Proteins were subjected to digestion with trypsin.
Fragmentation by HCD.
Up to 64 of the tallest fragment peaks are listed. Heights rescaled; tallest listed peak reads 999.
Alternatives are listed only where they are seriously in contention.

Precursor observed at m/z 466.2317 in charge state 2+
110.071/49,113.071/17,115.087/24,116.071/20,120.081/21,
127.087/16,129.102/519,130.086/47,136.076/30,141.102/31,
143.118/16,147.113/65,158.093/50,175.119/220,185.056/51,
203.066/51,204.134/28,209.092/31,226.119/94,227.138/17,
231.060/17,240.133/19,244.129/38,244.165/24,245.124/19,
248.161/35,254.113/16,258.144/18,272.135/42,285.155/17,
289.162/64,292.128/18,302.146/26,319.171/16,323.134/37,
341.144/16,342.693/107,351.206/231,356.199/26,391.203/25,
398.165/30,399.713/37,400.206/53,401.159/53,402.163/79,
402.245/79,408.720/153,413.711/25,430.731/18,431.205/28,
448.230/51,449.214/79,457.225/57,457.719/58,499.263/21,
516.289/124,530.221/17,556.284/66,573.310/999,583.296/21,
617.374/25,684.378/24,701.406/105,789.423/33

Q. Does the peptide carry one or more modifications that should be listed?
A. No reportable modification.

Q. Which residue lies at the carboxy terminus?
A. R, arginine.

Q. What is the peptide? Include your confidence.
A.
1. DDKGNLNR (99%)

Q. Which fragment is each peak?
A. y5 at 573.310, y6++ at 351.206, y1 at 175.119, y7++ at 408.720, y4 at 516.289, y6-NH3++ at 342.693, y6 at 701.406, y3 at 402.245, y5-NH3 at 556.284, y2 at 289.162, precursor-NH3++ at 457.719, precursor-H2O++ at 457.225, y7-NH3++ at 400.206, a2 at 203.066, y1-NH3 at 158.093, y2-NH3 at 272.135, internal DK at 244.129, y7-H2O++ at 399.713, b4-H2O at 398.165, y6-NH3 at 684.378, y4-NH3 at 499.263, b5 at 530.221, internal GNL at 285.155, b2 at 231.060, b3-H2O at 341.144

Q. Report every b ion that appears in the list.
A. b2 and b5.

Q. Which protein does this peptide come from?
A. Vacuolar protein sorting-associated protein 28 homolog (VPS28, Q9UK41), residues 120 to 127.